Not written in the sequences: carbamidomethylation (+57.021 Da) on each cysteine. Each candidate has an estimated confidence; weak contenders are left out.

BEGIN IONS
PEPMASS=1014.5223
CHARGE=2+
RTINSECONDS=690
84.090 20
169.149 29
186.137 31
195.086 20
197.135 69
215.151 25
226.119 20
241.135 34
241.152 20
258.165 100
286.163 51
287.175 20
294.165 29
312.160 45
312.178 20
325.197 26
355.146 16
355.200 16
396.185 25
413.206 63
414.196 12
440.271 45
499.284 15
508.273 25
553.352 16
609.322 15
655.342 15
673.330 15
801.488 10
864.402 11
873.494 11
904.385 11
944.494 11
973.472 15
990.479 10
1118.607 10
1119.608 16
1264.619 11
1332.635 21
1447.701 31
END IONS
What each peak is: y4 (440.271), y5 +I (553.352), y7 +TF (801.488), y10 +MDA (1118.607), y13 +DTI (1447.701), b2 +WV (286.163), a2 (258.165), int. HGV (294.165), int. PVD (312.160), int. PVDT (413.206), int. TFIH (499.284)
Suggested sequence: WVVPVDTIMDATFIHGVK (prob. 90%)
Modifications: none; Calculated mass: 2027.0550 Da; Precursor mass error: -12.3 ppm; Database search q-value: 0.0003; Observed mass: 2027.030 Da

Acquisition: Experimental condition: organism: Helicobacter pylori. Enzyme used for proteolysis: trypsin.